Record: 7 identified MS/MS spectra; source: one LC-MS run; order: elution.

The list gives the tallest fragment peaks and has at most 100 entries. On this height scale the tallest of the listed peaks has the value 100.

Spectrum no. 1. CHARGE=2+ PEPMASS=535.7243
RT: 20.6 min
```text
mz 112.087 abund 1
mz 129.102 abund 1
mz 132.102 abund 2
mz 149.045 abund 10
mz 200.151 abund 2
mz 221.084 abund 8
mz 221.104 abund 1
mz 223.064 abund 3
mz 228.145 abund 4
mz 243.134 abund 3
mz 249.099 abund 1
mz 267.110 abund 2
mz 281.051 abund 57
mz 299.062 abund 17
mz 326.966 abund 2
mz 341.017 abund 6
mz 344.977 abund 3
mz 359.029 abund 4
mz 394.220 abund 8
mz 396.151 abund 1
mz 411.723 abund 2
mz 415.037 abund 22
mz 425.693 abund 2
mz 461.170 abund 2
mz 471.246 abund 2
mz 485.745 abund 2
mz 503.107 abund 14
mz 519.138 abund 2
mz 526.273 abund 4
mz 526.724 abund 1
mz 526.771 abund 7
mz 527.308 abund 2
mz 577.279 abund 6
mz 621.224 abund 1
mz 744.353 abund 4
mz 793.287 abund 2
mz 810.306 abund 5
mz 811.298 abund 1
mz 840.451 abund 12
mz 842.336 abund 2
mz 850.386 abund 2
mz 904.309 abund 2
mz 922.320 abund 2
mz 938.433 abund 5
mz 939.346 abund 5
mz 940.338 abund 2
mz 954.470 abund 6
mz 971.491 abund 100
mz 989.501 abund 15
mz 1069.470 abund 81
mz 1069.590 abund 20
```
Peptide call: EHEQDGNEL
Probability: 0.90
Precursor neutral mass: 1069.434 Da
Peak identities: 132.10: y1, 243.13: y2-H2O, 249.10: b2-H2O, 267.11: b2, 396.15: b3, 461.17: b8-H2O^2+, 526.72: parent-H2O^2+, 621.22: b5-H2O, 810.31: b7, 922.32: b8-NH3, 939.35: b8

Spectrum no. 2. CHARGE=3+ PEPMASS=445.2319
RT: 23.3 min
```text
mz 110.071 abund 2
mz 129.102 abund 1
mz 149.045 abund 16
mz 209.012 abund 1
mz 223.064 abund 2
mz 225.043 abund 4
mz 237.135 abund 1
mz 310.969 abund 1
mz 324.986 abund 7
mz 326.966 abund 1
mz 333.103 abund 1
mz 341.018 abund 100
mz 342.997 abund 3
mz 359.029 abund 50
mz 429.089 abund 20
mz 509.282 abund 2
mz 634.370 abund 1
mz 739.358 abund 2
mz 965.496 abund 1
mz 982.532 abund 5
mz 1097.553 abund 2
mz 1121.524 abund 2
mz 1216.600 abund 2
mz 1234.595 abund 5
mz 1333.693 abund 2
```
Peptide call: VHDPNHSKMRL
Probability: 0.90
Precursor neutral mass: 1332.674 Da
Peak identities: 110.07: imm H, 237.14: b2, 634.37: y5, 965.50: y8-NH3, 982.53: y8, 1097.55: y9, 1216.60: y10-H2O

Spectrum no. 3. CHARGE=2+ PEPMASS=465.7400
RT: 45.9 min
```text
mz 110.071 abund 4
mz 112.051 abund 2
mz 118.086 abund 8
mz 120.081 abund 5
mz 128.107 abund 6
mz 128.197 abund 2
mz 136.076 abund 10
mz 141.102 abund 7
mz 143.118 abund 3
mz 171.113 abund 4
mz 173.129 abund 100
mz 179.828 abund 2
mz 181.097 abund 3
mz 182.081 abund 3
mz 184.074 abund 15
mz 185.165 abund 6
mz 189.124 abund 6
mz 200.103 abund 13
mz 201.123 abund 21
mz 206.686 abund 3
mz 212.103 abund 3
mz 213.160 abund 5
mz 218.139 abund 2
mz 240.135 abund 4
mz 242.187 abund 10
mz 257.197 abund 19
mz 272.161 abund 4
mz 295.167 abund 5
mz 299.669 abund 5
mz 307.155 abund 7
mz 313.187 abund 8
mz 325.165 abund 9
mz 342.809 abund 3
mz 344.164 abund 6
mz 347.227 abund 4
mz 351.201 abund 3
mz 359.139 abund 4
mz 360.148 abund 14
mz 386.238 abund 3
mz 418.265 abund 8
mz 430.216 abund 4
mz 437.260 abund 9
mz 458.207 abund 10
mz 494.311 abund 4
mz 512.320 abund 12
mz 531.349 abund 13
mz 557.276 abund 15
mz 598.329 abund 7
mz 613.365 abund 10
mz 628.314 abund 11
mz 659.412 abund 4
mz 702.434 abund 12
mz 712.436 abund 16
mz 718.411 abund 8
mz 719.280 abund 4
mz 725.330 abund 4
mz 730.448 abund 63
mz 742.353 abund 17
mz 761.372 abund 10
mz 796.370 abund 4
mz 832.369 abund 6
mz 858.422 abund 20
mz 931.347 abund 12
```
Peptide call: NPM[+15.9949]VVANAV
Probability: 0.90
Precursor neutral mass: 929.465 Da
Peak identities: 118.09: y1, 171.11: y2-H2O, 189.12: y2, 212.10: b2, 359.14: b3, 458.21: b4, 557.28: b5, 628.31: b6, 725.33: b7-NH3, 742.35: b7, 796.37: b8-NH3

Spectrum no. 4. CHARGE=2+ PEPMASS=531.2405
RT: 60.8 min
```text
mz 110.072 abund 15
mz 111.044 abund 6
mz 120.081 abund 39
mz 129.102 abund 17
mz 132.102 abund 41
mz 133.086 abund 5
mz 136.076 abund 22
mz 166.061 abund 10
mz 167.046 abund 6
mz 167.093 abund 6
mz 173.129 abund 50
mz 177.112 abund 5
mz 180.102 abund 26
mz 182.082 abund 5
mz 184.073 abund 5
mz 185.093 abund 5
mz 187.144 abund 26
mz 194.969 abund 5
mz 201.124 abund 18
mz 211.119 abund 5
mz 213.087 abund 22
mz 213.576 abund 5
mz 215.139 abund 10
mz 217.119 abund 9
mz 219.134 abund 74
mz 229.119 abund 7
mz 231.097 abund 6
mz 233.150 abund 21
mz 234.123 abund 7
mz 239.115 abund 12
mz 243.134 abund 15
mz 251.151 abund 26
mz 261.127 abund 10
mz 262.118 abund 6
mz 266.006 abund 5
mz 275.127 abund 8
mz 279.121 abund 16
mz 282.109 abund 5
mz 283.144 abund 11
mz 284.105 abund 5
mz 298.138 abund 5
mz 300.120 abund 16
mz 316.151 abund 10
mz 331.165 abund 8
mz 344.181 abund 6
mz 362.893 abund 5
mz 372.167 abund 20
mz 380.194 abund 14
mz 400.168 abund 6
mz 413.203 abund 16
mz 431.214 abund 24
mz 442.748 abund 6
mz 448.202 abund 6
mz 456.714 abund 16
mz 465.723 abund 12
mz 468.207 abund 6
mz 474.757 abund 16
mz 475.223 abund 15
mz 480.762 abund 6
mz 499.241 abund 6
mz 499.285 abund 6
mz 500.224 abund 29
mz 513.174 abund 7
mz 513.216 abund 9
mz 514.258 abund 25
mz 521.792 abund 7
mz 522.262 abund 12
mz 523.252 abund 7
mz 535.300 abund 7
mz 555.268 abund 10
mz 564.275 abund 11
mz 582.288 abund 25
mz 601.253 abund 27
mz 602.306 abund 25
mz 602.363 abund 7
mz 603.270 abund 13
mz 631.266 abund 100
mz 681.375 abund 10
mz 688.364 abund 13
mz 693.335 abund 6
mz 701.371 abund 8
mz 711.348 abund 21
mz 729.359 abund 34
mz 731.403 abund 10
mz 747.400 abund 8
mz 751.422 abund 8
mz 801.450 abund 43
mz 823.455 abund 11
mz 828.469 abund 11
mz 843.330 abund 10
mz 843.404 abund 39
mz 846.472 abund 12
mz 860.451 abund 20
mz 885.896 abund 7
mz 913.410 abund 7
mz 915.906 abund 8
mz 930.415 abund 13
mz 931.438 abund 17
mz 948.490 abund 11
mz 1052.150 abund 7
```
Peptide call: YHAQMPDSL
Probability: 0.98
Precursor neutral mass: 1060.466 Da
Peak identities: 110.07: imm H, 132.10: y1, 136.08: imm Y, 201.12: y2-H2O, 219.13: y2, 282.11: int(PDS-H2O), 300.12: int(PDS), 316.15: y3-H2O, 372.17: b3, 413.20: y4-H2O, 431.21: y4, 500.22: b4, 603.27: a5, 631.27: b5
Looks chimeric with: IHETTFNSI (2+), giving 251.15: b2, 380.19: b3, 582.29: b5, 729.36: b6, 843.40: b7

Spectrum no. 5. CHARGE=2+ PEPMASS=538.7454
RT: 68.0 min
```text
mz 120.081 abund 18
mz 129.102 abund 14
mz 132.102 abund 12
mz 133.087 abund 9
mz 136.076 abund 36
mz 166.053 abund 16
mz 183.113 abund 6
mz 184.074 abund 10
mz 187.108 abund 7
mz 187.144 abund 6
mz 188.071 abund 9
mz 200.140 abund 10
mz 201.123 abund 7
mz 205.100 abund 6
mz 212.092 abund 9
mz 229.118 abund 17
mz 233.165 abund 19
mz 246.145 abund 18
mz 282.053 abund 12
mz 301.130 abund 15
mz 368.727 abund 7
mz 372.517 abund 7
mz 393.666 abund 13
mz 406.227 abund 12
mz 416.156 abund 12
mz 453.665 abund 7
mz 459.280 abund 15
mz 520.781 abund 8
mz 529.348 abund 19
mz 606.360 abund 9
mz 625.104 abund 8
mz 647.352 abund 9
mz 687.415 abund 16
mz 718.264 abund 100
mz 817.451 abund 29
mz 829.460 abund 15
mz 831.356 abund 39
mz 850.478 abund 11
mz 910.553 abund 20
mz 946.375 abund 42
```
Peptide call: YHDMGNINL
Probability: 0.99
Precursor neutral mass: 1075.476 Da
Peak identities: 132.10: y1, 136.08: imm Y, 229.12: y2-NH3, 246.15: y2, 301.13: b2, 416.16: b3, 718.26: b6, 831.36: b7

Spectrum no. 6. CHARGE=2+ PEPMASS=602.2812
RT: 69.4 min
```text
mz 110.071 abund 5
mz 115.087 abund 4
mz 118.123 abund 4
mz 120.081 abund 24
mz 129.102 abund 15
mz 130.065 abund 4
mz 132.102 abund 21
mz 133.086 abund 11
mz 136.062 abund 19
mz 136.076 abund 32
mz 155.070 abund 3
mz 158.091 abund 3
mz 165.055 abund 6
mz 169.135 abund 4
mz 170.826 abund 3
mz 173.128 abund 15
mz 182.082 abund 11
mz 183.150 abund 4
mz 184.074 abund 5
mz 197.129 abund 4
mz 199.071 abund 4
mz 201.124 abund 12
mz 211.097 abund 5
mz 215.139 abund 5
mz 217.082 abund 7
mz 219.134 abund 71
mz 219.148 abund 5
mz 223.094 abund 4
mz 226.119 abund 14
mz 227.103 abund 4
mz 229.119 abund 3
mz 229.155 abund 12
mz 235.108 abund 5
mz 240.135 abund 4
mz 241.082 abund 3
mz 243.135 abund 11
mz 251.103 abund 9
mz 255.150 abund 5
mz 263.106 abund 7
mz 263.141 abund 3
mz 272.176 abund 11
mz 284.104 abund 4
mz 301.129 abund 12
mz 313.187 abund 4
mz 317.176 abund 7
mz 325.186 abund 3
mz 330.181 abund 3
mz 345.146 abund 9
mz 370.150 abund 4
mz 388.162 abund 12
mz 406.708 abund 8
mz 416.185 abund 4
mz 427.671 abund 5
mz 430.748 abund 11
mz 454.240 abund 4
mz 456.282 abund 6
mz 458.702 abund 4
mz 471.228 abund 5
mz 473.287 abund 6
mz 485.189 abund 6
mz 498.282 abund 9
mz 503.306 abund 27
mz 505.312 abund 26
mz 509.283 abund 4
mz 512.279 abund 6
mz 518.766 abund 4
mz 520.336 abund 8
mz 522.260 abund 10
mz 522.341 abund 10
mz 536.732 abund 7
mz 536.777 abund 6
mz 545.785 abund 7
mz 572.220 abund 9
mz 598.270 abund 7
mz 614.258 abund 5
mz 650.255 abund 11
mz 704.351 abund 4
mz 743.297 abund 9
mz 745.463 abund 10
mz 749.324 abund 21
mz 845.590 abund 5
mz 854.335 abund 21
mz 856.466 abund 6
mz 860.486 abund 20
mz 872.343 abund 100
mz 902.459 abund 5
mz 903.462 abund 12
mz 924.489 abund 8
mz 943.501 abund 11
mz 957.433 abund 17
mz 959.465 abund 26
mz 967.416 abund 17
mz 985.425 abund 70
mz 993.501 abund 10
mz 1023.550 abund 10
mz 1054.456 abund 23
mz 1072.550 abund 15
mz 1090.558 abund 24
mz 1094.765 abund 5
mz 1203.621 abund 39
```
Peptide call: YHSPEEEISL
Probability: 0.99
Precursor neutral mass: 1202.548 Da
Peak identities: 110.07: imm H, 132.10: y1, 136.08: imm Y, 201.12: y2-H2O, 219.13: y2, 301.13: b2, 370.15: b3-H2O, 388.16: b3, 427.67: b7-H2O^2+, 485.19: int(PEEE), 536.73: b9^2+, 598.27: int(PEEEI), 614.26: b5, 743.30: b6, 854.34: b7-H2O, 872.34: b7, 957.43: a8, 967.42: b8-H2O, 985.43: b8, 1054.46: b9-H2O

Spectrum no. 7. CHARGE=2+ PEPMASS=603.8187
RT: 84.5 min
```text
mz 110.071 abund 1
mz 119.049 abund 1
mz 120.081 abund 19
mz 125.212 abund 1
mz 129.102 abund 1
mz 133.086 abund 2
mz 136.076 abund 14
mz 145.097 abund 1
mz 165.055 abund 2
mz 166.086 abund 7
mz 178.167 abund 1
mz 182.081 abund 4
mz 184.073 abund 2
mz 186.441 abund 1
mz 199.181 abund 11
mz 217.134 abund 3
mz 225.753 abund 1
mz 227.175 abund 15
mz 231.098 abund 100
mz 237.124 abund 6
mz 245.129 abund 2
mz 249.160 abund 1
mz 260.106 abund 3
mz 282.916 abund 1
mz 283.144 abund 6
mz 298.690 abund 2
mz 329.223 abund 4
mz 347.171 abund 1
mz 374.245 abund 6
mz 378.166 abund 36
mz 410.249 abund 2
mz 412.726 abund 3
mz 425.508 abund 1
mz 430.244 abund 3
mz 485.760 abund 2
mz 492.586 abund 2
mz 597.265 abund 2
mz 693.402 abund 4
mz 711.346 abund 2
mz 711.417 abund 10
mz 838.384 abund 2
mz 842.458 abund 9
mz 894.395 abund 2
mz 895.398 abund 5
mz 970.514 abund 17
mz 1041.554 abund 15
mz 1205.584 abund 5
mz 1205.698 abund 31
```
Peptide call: RPGVSLTMQAF
Probability: 0.99
Precursor neutral mass: 1205.623 Da
Peak identities: 120.08: imm F, 166.09: y1, 237.12: y2, 347.17: y3-H2O, 410.25: b4, 412.73: b8-H2O^2+, 485.76: b9^2+, 597.27: y5, 693.40: b7-H2O, 711.42: b7, 842.46: b8, 970.51: b9, 1041.55: b10

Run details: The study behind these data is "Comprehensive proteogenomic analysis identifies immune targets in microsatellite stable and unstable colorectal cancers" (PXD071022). The sample material stems from Homo sapiens. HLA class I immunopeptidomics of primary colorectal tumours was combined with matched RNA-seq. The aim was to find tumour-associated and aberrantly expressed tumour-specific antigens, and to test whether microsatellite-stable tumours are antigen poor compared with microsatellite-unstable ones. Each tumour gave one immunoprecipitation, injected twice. Experimental condition: material: primary tumor tissue (colon); clinical group: colorectal adenocarcinoma; extract: HLA class I peptides (W6/32 immunoprecipitation). Enzyme: none (no digestion step). Recorded on Orbitrap Ascend.